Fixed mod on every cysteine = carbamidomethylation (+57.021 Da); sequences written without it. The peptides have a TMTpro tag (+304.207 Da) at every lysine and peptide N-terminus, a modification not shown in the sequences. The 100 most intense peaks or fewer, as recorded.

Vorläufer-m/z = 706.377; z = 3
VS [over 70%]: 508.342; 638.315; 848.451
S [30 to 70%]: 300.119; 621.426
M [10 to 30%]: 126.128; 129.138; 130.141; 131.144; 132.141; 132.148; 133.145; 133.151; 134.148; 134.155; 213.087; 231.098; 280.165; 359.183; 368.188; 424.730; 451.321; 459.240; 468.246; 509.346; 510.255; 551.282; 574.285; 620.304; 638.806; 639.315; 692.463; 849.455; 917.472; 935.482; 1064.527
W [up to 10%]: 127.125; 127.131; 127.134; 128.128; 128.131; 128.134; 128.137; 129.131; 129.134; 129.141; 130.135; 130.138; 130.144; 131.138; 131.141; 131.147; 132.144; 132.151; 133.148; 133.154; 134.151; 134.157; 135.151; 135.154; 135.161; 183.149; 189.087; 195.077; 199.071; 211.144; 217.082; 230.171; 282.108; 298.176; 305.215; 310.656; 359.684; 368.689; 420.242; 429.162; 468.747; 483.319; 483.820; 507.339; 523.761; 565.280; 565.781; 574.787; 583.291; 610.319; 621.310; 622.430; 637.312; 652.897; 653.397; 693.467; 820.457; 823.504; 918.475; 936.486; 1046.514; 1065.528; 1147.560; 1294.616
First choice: DMSPLSETEMALGK
P(correct): 99%
PTMs: only the fixed ones | Elemental formula: C78[13C]14H155N17[15N]4O30S2 | Protein: Microtubule-associated protein 4 (MAP4, P27816) | Position in protein: 505-518 | Protein's organism: Homo sapiens | Order not fixed by the main ion series: P4-L5, T8-E9
Ions assigned:
  451.321 y1 +K
  508.342 y2 +G
  621.426 y3 +L
  692.463 y4 +A
  823.504 y5 +M
  420.242 b1 +D
  551.282 b2 +M
  638.315 b3 +S
  848.451 b5 +PL
  935.482 b6 +S
  1064.527 b7 +E
  1294.616 b9 +TE
  620.304 b3-H2O
  917.472 b6-H2O
  1046.514 b7-H2O
  1147.560 b8-H2O
  610.319 a3
  820.457 a5
  183.149 int. PL-CO
  189.087 int. SE-CO
  199.071 int. SE-H2O
  211.144 int. PL
  213.087 int. ET-H2O
  217.082 int. SE
  231.098 int. ET
  280.165 int. SPL-H2O
  298.176 int. SPL
  305.215 tag ion
  126.128 reporter ion
  127.125 reporter ion
  127.131 reporter ion
  127.134 reporter ion
  128.128 reporter ion
  128.131 reporter ion
  128.134 reporter ion
  128.137 reporter ion
  129.131 reporter ion
  129.134 reporter ion
  129.138 reporter ion
  129.141 reporter ion
  130.135 reporter ion
  130.138 reporter ion
  130.141 reporter ion
  130.144 reporter ion
  131.138 reporter ion
  131.141 reporter ion
  131.144 reporter ion
  131.147 reporter ion
  132.141 reporter ion
  132.144 reporter ion
  132.148 reporter ion
  132.151 reporter ion
  133.145 reporter ion
  133.148 reporter ion
  133.151 reporter ion
  133.154 reporter ion
  134.148 reporter ion
  134.151 reporter ion
  134.155 reporter ion
  134.157 reporter ion
  135.151 reporter ion
  135.154 reporter ion
  135.161 reporter ion
  509.346 y2 M+1
  621.310 b3-H2O M+1
  622.430 y3 M+1
  639.315 b3 M+1
  693.467 y4 M+1
  849.455 b5 M+1
  918.475 b6-H2O M+1
  936.486 b6 M+1
  1065.528 b7 M+1

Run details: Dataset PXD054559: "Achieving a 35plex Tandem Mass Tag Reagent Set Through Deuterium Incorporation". Biological source: Homo sapiens. Experimental condition: material: cells. Proteolysis was carried out with trypsin. MS/MS fragmentation: HCD.